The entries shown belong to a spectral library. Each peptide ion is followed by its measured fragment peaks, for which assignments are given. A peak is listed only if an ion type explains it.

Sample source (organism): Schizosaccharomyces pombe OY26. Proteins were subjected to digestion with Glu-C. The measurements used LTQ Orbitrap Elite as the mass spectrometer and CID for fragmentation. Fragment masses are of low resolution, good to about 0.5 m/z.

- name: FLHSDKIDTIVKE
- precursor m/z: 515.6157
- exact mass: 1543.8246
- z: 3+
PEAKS
233.11 [21%] a2
261.12 [6%] b2
276.10 [10%] y2
375.22 [10%] y3
380.22 [6%] b3-H2O
398.19 [16%] b3
421.50 [9%] b7(2+)
429.10 [100%] y11(3+)
473.15 [22%] y8(2+)
479.22 [23%] b8(2+)
488.44 [13%] y4
529.38 [5%] b9(2+)
565.49 [10%] y10-H2O(2+)
574.59 [33%] y10(2+)
585.97 [11%] b10(2+)
589.35 [21%] y5
590.40 [7%] y5 M+1
626.50 [9%] b11-H2O(2+)
635.54 [12%] b11(2+)
643.13 [85%] y11(2+)
699.43 [8%] y12(2+) or b12(2+)
704.31 [19%] y6
705.34 [5%] y6 M+1
728.39 [8%] b6
P(correct): 0.99

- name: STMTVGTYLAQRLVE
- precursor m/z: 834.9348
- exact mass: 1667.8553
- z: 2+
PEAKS
403.13 [20%] b4-H2O
502.13 [40%] b5-H2O
516.29 [40%] y4
520.23 [18%] b5
644.29 [59%] y5
678.24 [42%] b7
711.85 [57%] b13(2+)
715.38 [80%] y6
716.42 [31%] y6 M+1
761.62 [100%] b14(2+)
936.41 [25%] b9-H2O
991.53 [33%] y8
992.52 [22%] y8 M+1
1131.60 [14%] y10-H2O
1149.64 [88%] y10
1150.65 [48%] y10 M+1
1309.61 [25%] b12
1310.63 [16%] b12 M+1
1422.72 [36%] b13
1423.76 [30%] b13 M+1
P(correct): 0.99

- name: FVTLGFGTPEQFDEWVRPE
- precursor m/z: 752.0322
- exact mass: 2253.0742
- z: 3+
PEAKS
245.17 [6%] y2
247.21 [14%] b2
401.25 [19%] y3
500.33 [9%] y4
686.33 [11%] y5
716.55 [20%] y11(2+)
805.41 [5%] b8-H2O
823.40 [7%] b8
897.63 [6%] y15(2+)
927.43 [14%] b16(2+)
995.63 [5%] y17-H2O(2+)
1005.85 [100%] b17(2+)
P(correct): 0.99